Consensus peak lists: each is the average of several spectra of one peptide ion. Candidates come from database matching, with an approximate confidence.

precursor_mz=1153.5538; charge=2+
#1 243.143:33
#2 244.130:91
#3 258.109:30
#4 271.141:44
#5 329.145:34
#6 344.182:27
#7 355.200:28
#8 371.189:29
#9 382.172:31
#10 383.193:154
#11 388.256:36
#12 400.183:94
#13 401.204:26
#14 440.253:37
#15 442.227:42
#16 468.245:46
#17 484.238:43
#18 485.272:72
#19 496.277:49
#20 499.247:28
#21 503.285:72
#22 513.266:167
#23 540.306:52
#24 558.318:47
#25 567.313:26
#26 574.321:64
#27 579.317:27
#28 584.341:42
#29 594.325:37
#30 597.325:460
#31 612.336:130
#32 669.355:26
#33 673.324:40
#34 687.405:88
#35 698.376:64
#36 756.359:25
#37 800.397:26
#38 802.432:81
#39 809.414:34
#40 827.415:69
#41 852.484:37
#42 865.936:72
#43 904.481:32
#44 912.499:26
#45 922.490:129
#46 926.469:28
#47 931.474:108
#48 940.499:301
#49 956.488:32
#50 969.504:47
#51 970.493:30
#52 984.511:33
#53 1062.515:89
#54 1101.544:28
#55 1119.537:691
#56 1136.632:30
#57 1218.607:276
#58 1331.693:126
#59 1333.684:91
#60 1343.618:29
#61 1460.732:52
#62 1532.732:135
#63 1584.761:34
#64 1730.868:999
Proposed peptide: AAGAELVGMEDLADQIKKGEM(ox)N
Certainty: likely, 75%
Alternative assignments: AAGAELVGM(ox)EDLADQIKKGEMN (unlikely, 15%)
Protein match: Large ribosomal subunit protein uL1 (rplA, P0A7L0)
Labelled peaks, assuming the first:
#1 243.143:33 = a4
#2 244.130:91 = n/a
#3 258.109:30 = n/a
#4 271.141:44 = b4
#5 329.145:34 = n/a
#6 344.182:27 = n/a
#7 355.200:28 = n/a
#8 371.189:29 = n/a
#9 382.172:31 = b5-18
#10 383.193:154 = n/a
#11 388.256:36 = n/a
#12 400.183:94 = b5
#13 401.204:26 = n/a
#14 440.253:37 = n/a
#15 442.227:42 = n/a
#16 468.245:46 = n/a
#17 484.238:43 = n/a
#18 485.272:72 = a6
#19 496.277:49 = n/a
#20 499.247:28 = n/a
#21 503.285:72 = n/a
#22 513.266:167 = b6
#23 540.306:52 = n/a
#24 558.318:47 = n/a
#25 567.313:26 = n/a
#26 574.321:64 = n/a
#27 579.317:27 = n/a
#28 584.341:42 = a7
#29 594.325:37 = b7-18
#30 597.325:460 = n/a
#31 612.336:130 = b7
#32 669.355:26 = b8
#33 673.324:40 = n/a
#34 687.405:88 = n/a
#35 698.376:64 = n/a
#36 756.359:25 = n/a
#37 800.397:26 = b9
#38 802.432:81 = n/a
#39 809.414:34 = n/a
#40 827.415:69 = n/a
#41 852.484:37 = n/a
#42 865.936:72 = n/a
#43 904.481:32 = n/a
#44 912.499:26 = n/a
#45 922.490:129 = n/a
#46 926.469:28 = n/a
#47 931.474:108 = n/a
#48 940.499:301 = n/a
#49 956.488:32 = n/a
#50 969.504:47 = n/a
#51 970.493:30 = n/a
#52 984.511:33 = n/a
#53 1062.515:89 = n/a
#54 1101.544:28 = n/a
#55 1119.537:691 = n/a
#56 1136.632:30 = n/a
#57 1218.607:276 = n/a
#58 1331.693:126 = n/a
#59 1333.684:91 = n/a
#60 1343.618:29 = b14
#61 1460.732:52 = n/a
#62 1532.732:135 = n/a
#63 1584.761:34 = b16
#64 1730.868:999 = n/a

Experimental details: The origin of the sample is Escherichia coli. The fragments were produced by HCD.